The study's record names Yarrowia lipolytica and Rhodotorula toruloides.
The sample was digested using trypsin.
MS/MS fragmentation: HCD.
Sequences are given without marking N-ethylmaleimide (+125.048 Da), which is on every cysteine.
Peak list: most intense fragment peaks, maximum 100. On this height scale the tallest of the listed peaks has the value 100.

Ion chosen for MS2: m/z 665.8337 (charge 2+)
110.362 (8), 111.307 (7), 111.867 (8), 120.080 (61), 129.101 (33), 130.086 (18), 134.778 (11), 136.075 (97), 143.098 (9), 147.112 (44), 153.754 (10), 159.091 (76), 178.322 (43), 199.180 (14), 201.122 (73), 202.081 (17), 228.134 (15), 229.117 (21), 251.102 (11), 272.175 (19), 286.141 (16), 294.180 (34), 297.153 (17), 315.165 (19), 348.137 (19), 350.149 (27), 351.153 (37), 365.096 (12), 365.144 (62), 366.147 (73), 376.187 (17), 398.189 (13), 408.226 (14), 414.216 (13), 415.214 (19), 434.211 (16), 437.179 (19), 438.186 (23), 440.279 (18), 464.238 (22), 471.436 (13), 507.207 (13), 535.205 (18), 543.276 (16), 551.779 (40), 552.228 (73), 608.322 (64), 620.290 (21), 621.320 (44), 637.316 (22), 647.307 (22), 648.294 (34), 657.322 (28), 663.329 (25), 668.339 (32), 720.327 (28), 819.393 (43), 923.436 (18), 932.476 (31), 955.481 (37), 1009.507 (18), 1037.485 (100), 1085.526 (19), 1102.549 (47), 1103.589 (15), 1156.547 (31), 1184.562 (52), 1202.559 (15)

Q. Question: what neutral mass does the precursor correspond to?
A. It is 1329.653 Da, since (m/z − 1.00728) × 2 gives that value.

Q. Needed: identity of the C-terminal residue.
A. Lysine [K].

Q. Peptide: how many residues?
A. Residue count: 10.

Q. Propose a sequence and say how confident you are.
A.
1) DLFMRPYNFK: 99%

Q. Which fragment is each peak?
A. {"b8": 1037.485, "imm(Y)": 136.075, "a2": 201.122, "y9^2+": 608.322, "imm(F)": 120.080, "b9": 1184.562, "y8": 1102.549, "y1": 147.112, "y8^2+": 551.779, "y7": 955.481, "y2": 294.180, "y1-H2O": 129.101, "y5": 668.339, "parent-NH3^2+": 657.322, "b5": 663.329, "b2": 229.117, "y8-NH3": 1085.526, "b7": 923.436, "y1-NH3": 130.086, "b3": 376.187, "y3": 408.226}